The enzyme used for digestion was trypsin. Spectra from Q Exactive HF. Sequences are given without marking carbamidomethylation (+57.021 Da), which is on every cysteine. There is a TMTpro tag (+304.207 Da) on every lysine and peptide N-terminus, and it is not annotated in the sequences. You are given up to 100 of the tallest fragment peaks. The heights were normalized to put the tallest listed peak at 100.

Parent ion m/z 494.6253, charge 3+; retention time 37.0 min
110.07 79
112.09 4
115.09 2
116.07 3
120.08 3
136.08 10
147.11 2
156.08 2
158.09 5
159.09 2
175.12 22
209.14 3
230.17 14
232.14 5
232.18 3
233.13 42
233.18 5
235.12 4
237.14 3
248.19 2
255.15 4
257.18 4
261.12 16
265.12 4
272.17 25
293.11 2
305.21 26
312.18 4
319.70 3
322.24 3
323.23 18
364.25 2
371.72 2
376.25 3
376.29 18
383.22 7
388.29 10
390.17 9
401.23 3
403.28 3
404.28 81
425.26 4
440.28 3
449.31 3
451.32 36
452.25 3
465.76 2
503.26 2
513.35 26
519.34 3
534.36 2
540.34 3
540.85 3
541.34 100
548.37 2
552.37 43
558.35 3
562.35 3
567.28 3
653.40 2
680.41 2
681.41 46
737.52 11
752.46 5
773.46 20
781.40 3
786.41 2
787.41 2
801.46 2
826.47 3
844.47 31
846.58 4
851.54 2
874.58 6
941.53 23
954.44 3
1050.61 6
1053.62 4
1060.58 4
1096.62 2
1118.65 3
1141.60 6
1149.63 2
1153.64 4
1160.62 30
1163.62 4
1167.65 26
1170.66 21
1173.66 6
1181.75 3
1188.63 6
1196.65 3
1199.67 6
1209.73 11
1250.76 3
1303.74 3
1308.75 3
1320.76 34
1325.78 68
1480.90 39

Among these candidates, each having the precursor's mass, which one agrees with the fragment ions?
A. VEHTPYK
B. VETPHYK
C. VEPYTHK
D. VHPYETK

Option D. Count the b and y ions that match: 2 for A, 2 for B, 2 for C and 11 for D.

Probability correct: 99%
Peak labels: [(541.34, "b2"), (404.28, "b1"), (110.07, "immonium H"), (681.41, "y3"), (552.37, "y2"), (233.13, "internal PY-CO"), (451.32, "y1"), (844.47, "y4"), (305.21, "intact tag"), (513.35, "a2"), (941.53, "y5"), (773.46, "a4"), (376.29, "a1"), (261.12, "internal PY"), (136.08, "immonium Y"), (390.17, "internal PYE"), (235.12, "internal HP"), (1060.58, "y6-H2O"), (265.12, "internal YE-CO"), (319.70, "b3²⁺"), (826.47, "y4-H2O"), (401.23, "b4²⁺"), (293.11, "internal YE"), (801.46, "b4"), (465.76, "b5²⁺"), (534.36, "y2-H2O")]